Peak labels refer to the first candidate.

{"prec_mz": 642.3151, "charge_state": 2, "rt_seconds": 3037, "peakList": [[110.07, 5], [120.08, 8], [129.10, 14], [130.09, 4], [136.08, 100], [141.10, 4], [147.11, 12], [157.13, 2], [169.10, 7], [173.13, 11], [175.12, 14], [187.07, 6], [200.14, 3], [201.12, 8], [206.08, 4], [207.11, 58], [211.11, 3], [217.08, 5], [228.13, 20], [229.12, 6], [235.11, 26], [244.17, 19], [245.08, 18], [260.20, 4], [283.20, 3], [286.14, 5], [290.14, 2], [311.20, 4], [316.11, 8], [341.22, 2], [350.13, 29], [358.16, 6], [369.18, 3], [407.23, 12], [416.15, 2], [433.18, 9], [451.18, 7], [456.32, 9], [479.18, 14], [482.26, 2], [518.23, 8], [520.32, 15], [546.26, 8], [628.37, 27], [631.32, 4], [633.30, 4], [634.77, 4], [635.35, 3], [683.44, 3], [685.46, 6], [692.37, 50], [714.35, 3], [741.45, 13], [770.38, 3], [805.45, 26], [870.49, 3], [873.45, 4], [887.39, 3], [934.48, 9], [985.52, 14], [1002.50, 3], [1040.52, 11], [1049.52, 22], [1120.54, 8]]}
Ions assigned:
- y1, 147.11
- y2, 260.20
- y3, 407.23
- y4, 520.32
- y5, 635.35
- y6, 692.37
- y7, 805.45
- y8, 934.48
- y9, 1049.52
- y10, 1120.54
- b2, 235.11
- b3, 350.13
- b4, 479.18
- y1-H2O, 129.10
- y1-NH3, 130.09
- y4-CH4SO, 456.32
- y6-CH4SO, 628.37
- y7-CH4SO, 741.45
- y8-CH4SO, 870.49
- y9-CH4SO, 985.52
- a2, 207.11
- a4, 451.18
- p-H2O++, 633.30
- int(AD), 187.07
- int(DI-CO), 201.12
- int(DE-CO), 217.08
- int(DI), 229.12
- int(DE), 245.08
- int(IGD), 286.14
- int(ADE), 316.11
- int(DEI), 358.16
- int(GDIM[Oxidation]), 433.18
- imm. Y, 136.08
Peptide call: YADEIGDIM[Oxidation]IK, probability 0.99
Mods: oxidation on M9; Molecular formula: C56H90N12O20S; Mass error: +3.2 ppm; Share of listed intensity explained: 76%; Organism: Sordaria macrospora; Precursor neutral mass: 1282.616 Da; Residues whose order the peaks leave open: none

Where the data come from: The sample is from Sordaria macrospora. Sample details: strain: R19027 (wild type); genotype: wild type; genome: PRJNA391581; material: mycelium; time: 7 days; medium: BMM liquid medium; method: trypsin digestion, pH 8. enzyme=trypsin.